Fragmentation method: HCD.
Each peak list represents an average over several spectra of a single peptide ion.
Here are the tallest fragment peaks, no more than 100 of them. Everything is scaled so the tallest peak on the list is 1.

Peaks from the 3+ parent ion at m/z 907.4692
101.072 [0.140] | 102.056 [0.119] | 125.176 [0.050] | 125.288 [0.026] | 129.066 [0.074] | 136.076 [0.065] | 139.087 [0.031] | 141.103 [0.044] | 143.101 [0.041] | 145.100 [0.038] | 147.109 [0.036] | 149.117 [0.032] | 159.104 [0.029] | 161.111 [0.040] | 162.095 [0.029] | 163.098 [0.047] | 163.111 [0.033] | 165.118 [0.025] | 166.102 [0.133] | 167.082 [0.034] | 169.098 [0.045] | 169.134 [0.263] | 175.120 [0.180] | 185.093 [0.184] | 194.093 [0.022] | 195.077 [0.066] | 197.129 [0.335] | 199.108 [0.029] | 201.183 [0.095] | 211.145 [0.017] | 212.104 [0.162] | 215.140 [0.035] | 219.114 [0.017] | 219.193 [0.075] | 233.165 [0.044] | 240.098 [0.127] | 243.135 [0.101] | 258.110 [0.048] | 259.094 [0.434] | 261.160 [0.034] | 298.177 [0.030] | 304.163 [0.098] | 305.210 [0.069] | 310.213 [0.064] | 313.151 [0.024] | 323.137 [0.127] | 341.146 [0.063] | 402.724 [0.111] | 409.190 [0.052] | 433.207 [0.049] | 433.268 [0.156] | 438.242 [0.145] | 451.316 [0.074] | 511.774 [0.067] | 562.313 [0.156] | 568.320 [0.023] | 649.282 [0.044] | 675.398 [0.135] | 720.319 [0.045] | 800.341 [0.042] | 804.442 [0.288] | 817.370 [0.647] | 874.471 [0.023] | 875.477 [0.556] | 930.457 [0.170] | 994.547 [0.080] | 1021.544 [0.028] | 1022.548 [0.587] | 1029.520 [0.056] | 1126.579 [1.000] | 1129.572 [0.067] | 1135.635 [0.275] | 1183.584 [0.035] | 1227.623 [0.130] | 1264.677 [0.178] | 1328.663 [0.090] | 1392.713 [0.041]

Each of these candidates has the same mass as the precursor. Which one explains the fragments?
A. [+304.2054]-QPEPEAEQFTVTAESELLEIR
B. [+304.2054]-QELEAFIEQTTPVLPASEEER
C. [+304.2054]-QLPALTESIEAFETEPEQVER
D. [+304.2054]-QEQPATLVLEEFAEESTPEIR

Best fit: B
Matched b and y ions per candidate: 2 for A, 21 for B, 3 for C and 3 for D.

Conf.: 0.99
What each peak is: 175.120 y1 +R; 304.163 y2 +E; 433.207 y3 +E; 649.282 y5 +SE; 720.319 y6 +A; 817.370 y7 +P; 409.190 y7²⁺; 930.457 y8 +L; 1029.520 y9 +V; 1126.579 y10 +P; 1227.623 y11 +T; 1328.663 y12 +T; 433.268 b1 +[+304.2054]-Q; 562.313 b2 +E; 675.398 b3 +L; 804.442 b4 +E; 875.477 b5 +A; 1022.548 b6 +F; 1135.635 b7 +I; 1264.677 b8 +E; 1392.713 b9 +Q; 800.341 y7-NH3; 994.547 a6; 141.103 int(PA-CO); 169.098 int(PA); 169.134 int(PV-CO); 197.129 int(PV); 199.108 int(TP); 211.145 int(LP); 215.140 int(EL-CO); 219.114 int(AF); 233.165 int(FI-CO); 240.098 int(EQ-H2O); 243.135 int(EL); 258.110 int(EQ); 259.094 int(EE); 261.160 int(FI); 298.177 int(TPV); 310.213 int(PVL); 101.072 imm Q; 102.056 imm E; 305.210 cleaved tag